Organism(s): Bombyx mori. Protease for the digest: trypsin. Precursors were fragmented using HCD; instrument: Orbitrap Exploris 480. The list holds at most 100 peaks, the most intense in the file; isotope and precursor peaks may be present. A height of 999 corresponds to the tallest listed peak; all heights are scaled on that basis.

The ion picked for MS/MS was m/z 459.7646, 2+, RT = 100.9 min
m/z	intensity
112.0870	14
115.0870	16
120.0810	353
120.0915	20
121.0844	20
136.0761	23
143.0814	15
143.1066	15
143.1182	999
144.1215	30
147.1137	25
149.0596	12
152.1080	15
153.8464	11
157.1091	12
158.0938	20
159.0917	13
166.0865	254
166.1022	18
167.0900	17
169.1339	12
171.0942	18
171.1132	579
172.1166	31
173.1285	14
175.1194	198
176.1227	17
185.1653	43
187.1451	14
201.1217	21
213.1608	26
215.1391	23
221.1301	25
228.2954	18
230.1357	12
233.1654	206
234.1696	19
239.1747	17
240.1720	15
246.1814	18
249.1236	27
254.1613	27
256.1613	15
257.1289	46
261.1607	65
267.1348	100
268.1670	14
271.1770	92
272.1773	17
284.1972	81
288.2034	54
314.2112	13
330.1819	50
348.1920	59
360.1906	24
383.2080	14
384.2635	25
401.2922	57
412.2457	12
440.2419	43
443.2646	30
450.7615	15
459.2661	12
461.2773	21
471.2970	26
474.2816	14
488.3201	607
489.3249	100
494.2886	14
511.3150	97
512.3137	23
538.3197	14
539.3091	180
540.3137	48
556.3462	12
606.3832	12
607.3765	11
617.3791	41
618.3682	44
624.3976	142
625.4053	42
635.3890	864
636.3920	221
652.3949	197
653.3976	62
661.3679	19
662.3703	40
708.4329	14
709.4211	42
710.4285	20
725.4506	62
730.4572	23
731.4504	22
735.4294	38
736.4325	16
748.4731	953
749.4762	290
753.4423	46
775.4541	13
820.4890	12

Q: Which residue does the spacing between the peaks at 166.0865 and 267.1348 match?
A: Measured gap 101.0483 versus residue mass 101.0477: a match to threonine (T).

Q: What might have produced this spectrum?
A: RPWVLTF (highly likely)

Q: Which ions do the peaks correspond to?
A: immonium R-NH3 at 112.0870 | immonium F at 120.0810 | immonium F iso1 at 121.0844 | immonium W at 159.0917 | y1 at 166.0865 | y1 iso1 at 167.0900 | y2-H2O at 249.1236 | b2 at 254.1613 | y2 at 267.1348 | a3 at 412.2457 | b3 at 440.2419 | precursor-H2O^2 at 450.7615 | y4-H2O at 461.2773 | a4 at 511.3150 | a4 iso1 at 512.3137 | b4 at 539.3091 | b4 iso1 at 540.3137 | a5 at 624.3976 | a5 iso1 at 625.4053 | b5 at 652.3949 | b5 iso1 at 653.3976 | a6 at 725.4506 | b6-H2O at 735.4294 | b6-H2O iso1 at 736.4325 | b6 at 753.4423

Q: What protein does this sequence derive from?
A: Fructose-bisphosphate aldolase (778467, A0A8R2DMD5), residues 322 to 328 (shared; other genes: 1).